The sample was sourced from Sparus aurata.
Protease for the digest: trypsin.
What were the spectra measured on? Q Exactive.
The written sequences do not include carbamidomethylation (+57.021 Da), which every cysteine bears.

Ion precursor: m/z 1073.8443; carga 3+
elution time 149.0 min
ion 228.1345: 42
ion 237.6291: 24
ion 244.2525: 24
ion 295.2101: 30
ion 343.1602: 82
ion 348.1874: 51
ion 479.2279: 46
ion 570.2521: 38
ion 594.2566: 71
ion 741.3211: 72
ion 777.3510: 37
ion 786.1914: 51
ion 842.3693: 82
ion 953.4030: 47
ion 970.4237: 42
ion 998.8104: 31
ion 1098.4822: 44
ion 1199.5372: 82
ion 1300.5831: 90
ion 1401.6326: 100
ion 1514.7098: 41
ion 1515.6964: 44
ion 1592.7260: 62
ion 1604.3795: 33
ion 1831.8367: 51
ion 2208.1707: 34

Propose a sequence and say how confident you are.
VQDFSLWENTGLSDILTTTQQTFDMNSK (firm, 99%)

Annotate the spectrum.
348.1874 y3, 479.2279 y4, 594.2566 y5, 741.3211 y6, 842.3693 y7, 970.4237 y8, 1098.4822 y9, 1199.5372 y10, 1300.5831 y11, 1401.6326 y12, 1514.7098 y13, 228.1345 b2, 343.1602 b3, 1592.7260 b14, 953.4030 y8-NH3

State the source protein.
Vitellogenin domain-containing protein (pum2, A0A671WBH0), residues 2598 to 2625 (other genes whose proteins hold it: 1).

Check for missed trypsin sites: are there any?
None.